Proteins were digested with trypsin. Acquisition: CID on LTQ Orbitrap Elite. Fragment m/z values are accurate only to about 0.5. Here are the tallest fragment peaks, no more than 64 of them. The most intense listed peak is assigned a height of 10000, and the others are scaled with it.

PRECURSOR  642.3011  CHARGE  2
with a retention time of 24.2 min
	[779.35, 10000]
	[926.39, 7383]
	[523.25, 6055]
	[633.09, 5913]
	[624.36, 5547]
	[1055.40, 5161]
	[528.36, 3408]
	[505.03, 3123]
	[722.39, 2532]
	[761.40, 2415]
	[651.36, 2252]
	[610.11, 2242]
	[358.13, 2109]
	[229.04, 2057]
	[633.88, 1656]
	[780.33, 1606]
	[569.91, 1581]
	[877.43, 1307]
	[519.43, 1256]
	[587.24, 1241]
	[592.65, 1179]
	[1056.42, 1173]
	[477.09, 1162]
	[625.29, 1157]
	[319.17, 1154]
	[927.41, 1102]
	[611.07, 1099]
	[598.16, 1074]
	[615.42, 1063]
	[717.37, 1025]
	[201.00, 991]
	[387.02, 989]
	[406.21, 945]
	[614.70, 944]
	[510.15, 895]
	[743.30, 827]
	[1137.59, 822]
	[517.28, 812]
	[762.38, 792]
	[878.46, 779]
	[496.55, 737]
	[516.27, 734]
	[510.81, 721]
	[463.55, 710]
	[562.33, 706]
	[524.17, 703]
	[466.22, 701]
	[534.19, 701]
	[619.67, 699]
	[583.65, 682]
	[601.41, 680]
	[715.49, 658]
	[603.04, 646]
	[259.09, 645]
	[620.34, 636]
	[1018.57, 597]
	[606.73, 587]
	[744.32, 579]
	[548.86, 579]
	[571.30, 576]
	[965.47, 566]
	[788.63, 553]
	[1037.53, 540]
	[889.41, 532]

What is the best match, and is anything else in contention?
VEEFGAQGM(+15.99)TAK (very strong)

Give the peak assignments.
319.17 y3
466.22 y4
523.25 y5
651.36 y6
722.39 y7
779.35 y8
926.39 y9
1055.40 y10
528.36 y10++
592.65 y11++
229.04 b2
358.13 b3
505.03 b4
562.33 b5
761.40 b7
965.47 b9
1137.59 b11
1037.53 y10-H2O
519.43 y10-H2O++
743.30 b7-H2O
477.09 a4
534.19 a5
201.00 a2 or y2-NH3
524.17 y5 13C
780.33 y8 13C
927.41 y9 13C
1056.42 y10 13C

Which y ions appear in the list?
y3, y4, y5, y6, y7, y8, y9, y10 and y11.

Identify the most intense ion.
The identity of the m/z 779.35 peak is y8: the last 8 residues (GAQGMTAK), charge 1+.

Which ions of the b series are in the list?
b2, b3, b4, b5, b7, b9 and b11.

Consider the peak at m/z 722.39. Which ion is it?
m/z 722.39 is assigned as y7, that is, the last 7 residues (AQGMTAK), charge 1+.